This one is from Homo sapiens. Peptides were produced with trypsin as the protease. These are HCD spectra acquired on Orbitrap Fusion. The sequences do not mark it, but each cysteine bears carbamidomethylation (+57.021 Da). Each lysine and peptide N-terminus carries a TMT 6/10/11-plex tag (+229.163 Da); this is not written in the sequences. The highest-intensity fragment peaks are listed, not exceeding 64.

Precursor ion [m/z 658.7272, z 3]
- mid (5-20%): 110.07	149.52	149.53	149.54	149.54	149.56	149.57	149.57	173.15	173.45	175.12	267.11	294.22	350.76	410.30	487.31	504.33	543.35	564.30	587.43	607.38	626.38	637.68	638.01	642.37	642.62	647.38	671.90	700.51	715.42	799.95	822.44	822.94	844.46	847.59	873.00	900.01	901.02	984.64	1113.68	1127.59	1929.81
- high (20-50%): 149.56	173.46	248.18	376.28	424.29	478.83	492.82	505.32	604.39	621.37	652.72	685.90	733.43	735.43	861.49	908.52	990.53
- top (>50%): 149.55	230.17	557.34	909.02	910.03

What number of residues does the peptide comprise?
Its length is 10 residues.

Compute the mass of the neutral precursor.
Computed: 1973.160 Da. Method: (m/z − 1.00728) × 3.

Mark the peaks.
{"110.07": "imm(H)", "230.17": "tag ion", "267.11": "int HE", "294.22": "b1++", "350.76": "b2++", "376.28": "y1+", "424.29": "b3++", "487.31": "y2-H2O+", "492.82": "b4++", "505.32": "y2+", "557.34": "b5++", "564.30": "y7++", "587.43": "b1+", "604.39": "y3+", "621.37": "b6++", "652.72": "precursor-H2O+++", "685.90": "b7++", "700.51": "b2+", "715.42": "y4-H2O+", "733.43": "y4+", "735.43": "b8++", "799.95": "b9++", "844.46": "y5-NH3+", "847.59": "b3+", "861.49": "y5+", "984.64": "b4+", "990.53": "y6+", "1113.68": "b5+", "1127.59": "y7+"}

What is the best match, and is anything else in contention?
1. KLFHEQEVEK (0.99)

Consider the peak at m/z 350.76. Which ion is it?
At m/z 350.76: b2++, corresponding to the first 2 residues (KL), charge 2+.

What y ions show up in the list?
y1, y2, y3, y4, y5, y6 and y7.

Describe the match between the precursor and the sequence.
The calculated value is m/z 658.7258, and the resulting error is +2.2 ppm.